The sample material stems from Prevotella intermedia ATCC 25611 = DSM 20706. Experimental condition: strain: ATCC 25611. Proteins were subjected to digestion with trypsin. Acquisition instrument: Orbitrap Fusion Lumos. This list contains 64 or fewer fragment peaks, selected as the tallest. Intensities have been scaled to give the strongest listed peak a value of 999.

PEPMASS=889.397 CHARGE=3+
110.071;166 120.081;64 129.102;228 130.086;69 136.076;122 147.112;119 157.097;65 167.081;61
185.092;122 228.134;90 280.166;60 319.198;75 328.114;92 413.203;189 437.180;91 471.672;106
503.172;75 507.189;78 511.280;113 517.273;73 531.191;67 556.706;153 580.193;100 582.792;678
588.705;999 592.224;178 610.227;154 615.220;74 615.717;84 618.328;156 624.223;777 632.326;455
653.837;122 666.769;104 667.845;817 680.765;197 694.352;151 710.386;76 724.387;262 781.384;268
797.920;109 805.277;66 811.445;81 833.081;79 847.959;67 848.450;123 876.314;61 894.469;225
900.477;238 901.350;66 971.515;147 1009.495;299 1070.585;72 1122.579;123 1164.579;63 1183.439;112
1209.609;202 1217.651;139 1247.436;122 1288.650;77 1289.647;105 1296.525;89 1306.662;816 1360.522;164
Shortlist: {"MSHM(ox)FNHC(cam)DALPSIDLSNFNTAK": "75%", "M(ox)SHMFNHC(cam)DALPSIDLSNFNTAK": "25%"}
Peak identities, taking the likeliest candidate: immonium H 110.071, immonium F 120.081, y1-H2O 129.102, y1-NH3 130.086, y1 147.112, int PS-CO 157.097, int PS-H2O 167.081, int PS 185.092, y3 319.198, int PSID 413.203, b4 503.172, b8++ 531.191, b9-NH3++ 580.193, b9++ 588.705, b10-H2O++ 615.220, b10-H2O++ M+1 615.717, b10++ 624.223, y12++ 653.837, b11++ 680.765, y6 694.352, y7 781.384, y8 894.469, b7 901.350, y9 1009.495, y10 1122.579, b10-CH4SO 1183.439, y11 1209.609, b10 1247.436, y12-H2O 1288.650, y12-NH3 1289.647, b11-CH4SO 1296.525, y12 1306.662, b11 1360.522